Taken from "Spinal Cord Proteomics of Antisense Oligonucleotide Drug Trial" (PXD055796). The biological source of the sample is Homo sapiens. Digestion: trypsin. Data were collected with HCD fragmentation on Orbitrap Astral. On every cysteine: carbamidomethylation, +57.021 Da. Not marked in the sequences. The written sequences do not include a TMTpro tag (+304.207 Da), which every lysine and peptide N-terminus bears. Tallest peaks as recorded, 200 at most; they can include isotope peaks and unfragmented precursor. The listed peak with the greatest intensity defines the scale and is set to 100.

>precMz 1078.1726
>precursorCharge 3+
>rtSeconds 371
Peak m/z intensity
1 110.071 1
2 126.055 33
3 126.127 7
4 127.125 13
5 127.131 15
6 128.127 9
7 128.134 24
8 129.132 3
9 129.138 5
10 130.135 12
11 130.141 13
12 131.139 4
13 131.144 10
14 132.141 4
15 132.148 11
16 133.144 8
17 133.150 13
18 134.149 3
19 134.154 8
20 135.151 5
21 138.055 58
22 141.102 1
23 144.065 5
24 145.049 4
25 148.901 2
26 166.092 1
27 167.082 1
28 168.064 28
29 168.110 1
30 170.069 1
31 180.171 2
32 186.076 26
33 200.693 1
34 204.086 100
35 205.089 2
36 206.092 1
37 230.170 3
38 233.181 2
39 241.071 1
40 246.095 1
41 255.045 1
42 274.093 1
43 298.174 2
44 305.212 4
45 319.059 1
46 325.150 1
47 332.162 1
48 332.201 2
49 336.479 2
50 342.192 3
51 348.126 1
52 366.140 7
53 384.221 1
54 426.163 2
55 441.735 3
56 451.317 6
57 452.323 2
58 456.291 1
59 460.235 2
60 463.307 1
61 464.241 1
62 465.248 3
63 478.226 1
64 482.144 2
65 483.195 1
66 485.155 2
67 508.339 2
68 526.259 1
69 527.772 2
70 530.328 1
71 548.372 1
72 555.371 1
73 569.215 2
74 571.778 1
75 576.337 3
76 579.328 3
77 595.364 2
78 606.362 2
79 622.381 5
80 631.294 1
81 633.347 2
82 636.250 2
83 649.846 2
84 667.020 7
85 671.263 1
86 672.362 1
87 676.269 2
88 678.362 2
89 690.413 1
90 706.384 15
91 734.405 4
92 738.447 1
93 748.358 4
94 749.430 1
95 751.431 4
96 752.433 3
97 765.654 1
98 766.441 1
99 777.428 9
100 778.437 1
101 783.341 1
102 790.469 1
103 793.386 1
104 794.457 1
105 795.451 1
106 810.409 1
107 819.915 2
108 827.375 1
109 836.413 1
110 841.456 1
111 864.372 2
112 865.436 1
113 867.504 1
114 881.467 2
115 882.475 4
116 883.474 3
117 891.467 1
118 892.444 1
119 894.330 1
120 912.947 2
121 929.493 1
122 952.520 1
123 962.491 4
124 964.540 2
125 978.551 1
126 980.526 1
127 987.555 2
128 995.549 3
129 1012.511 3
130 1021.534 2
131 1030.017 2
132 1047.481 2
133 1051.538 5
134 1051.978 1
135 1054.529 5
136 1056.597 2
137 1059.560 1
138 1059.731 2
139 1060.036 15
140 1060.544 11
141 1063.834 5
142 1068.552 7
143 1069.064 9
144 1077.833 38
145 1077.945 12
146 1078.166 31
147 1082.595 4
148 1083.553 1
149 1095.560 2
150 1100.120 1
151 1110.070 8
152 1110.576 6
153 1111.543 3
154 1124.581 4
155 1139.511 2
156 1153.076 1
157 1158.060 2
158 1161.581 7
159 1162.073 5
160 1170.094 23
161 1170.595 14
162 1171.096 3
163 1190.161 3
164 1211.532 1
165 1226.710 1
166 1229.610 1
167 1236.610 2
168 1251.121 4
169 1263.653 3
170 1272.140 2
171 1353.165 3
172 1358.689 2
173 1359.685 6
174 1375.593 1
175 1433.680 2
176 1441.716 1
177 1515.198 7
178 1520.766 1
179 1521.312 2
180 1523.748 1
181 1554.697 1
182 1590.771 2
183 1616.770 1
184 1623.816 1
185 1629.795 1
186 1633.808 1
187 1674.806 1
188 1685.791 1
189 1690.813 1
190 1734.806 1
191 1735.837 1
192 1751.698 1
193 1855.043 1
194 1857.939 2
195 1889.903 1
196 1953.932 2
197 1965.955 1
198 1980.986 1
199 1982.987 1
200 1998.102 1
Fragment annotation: 451.317 is y_1 +K | 508.339 is y_2 +G | 622.381 is y_3 +N | 751.431 is y_4 +E | 882.475 is y_5 +M | 441.735 is y_5^2 | 995.549 is y_6 +L | 1082.595 is y_7 +S | 1359.685 is y_9 +NY | 465.248 is b_1 +C | 706.384 is b_3 +IQ | 777.428 is b_4 +A | 1054.529 is b_6 +NY | 734.405 is y_4-NH3 | 749.430 is a_4 | 138.055 is oxonium HexNAc fragment | 144.065 is oxonium HexNAc fragment | 168.064 is oxonium HexNAc-2H2O | 186.076 is oxonium HexNAc-H2O | 204.086 is oxonium HexNAc | 366.140 is oxonium HexHexNAc | 1068.552 is Y0^2 | 1170.094 is Y1^2 | 1433.680 is Y4^2 | 1077.833 is prec^3 | 332.162 is internal SLM | 478.226 is internal NYSL | 305.212 is intact tag | 126.127 is tag reporter | 127.125 is tag reporter | 127.131 is tag reporter | 128.127 is tag reporter | 128.134 is tag reporter | 129.132 is tag reporter | 129.138 is tag reporter | 130.135 is tag reporter | 130.141 is tag reporter | 131.139 is tag reporter | 131.144 is tag reporter | 132.141 is tag reporter | 132.148 is tag reporter | 133.144 is tag reporter | 133.150 is tag reporter | 134.149 is tag reporter | 134.154 is tag reporter | 135.151 is tag reporter | 205.089 is oxonium HexNAc iso1 | 452.323 is y_1 iso1 | 752.433 is y_4 iso1 | 778.437 is b_4 iso1 | 883.474 is y_5 iso1 | 1078.166 is prec^3 iso1 | 1170.595 is Y1^2 iso1 | 1171.096 is Y1^2 iso2
Peptide call: CIQAN[+1095.3966]YSLMENGK isolated at M+1 (good)
Calculated mass: 3230.4966 Da | Bonds covered: 10 of 12 | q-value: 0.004 | Organism: Homo sapiens | Precursor neutral mass: 3231.496 Da (M+1 peak)